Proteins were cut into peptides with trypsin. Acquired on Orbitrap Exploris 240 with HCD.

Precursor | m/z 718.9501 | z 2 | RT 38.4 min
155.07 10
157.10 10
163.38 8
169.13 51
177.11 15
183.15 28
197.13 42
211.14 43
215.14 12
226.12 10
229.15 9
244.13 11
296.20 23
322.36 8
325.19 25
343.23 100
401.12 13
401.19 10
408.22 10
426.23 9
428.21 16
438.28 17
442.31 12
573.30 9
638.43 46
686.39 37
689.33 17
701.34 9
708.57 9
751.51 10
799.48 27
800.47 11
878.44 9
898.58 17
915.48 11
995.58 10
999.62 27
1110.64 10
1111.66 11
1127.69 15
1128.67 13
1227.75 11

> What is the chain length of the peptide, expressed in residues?
A total of 13 residues.

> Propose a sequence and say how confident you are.
LPVQTFIPVVPVK
Conf.: 99%

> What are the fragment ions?
343.23 y(3) | 442.31 y(4) | 638.43 y(6) | 751.51 y(7) | 898.58 y(8) | 999.62 y(9) | 1127.69 y(10) | 211.14 b(2) | 438.28 b(4) | 686.39 b(6) | 799.48 b(7) | 995.58 b(9) | 229.15 y(2)-17 | 1110.64 y(10)-17 | 183.15 a(2) | 169.13 internal-PV-28 | 197.13 internal-PV | 296.20 internal-PVV | 325.19 internal-PVQ | 426.23 internal-PVQT

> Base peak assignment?
m/z 343.23: y(3), the last 3 residues (PVK), charge 1+.

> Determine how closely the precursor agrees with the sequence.
That is an error of +3.7 ppm, since the calculated m/z is 718.9474.

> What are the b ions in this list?
b2, b4, b6, b7 and b9.

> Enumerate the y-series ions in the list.
y3, y4, y6, y7, y8, y9 and y10.